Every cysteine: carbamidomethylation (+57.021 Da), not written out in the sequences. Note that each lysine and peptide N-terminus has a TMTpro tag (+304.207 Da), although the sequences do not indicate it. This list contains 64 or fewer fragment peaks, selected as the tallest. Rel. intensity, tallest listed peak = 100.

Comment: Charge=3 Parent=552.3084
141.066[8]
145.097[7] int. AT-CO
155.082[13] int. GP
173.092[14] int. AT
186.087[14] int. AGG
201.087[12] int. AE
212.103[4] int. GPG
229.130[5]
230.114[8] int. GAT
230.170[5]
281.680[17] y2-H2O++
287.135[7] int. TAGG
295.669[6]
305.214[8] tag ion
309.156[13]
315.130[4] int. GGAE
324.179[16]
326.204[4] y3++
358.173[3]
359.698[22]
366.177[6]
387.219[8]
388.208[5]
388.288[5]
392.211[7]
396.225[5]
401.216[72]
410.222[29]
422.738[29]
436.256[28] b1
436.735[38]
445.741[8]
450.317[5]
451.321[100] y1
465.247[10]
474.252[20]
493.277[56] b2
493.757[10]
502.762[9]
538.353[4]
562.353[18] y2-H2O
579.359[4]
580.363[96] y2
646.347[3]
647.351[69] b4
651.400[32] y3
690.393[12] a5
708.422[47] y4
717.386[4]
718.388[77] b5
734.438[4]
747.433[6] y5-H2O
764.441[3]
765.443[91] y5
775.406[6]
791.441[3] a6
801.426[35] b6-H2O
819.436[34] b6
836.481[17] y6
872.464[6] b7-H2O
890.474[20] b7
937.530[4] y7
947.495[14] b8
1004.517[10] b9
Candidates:
#1 MGPGATAGGAEK (confidence 99%)
Modifications: only the fixed ones
Theoretical neutral mass: 1653.9005 Da
Error: +1.7 ppm
Matched intensity: 70%
Bonds covered: 10 of 11
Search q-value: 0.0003
Organism: Mus musculus

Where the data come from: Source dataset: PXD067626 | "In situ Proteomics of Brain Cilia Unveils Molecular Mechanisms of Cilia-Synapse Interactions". In terms of species, the sample is from Mus musculus. Sample details: extract: streptavidin-enriched biotinylated proteins; fraction: fraction 7. Proteolysis: trypsin. Fragmentation = HCD.